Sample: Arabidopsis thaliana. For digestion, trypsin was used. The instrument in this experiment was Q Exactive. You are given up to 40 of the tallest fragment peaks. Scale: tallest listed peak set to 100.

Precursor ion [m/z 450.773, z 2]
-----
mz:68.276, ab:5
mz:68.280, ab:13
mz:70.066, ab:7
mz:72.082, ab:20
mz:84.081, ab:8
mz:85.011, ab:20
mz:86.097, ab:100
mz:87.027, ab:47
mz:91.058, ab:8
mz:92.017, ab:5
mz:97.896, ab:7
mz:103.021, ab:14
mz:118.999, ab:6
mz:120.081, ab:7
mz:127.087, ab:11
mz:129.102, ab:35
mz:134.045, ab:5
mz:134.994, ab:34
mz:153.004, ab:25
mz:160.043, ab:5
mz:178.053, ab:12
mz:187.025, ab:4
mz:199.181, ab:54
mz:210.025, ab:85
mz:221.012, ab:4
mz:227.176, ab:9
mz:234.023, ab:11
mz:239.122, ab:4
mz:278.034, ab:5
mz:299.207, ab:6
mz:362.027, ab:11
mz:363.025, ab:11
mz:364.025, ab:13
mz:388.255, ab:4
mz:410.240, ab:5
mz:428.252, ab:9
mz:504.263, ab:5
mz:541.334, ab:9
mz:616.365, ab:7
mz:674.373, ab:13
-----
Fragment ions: y1 +D = 134.045; y4 +KEL = 504.263; y6 +GL = 674.373; b2 +LL = 227.176; a2 = 199.181; internal-GLK = 299.207; internal-GLKE = 428.252; Imm-K-NH3 = 84.081; Imm-L/I = 86.097
Best match: LLGLKELD
Match probability: 0.25
Competing matches: something else (prob. 0.75)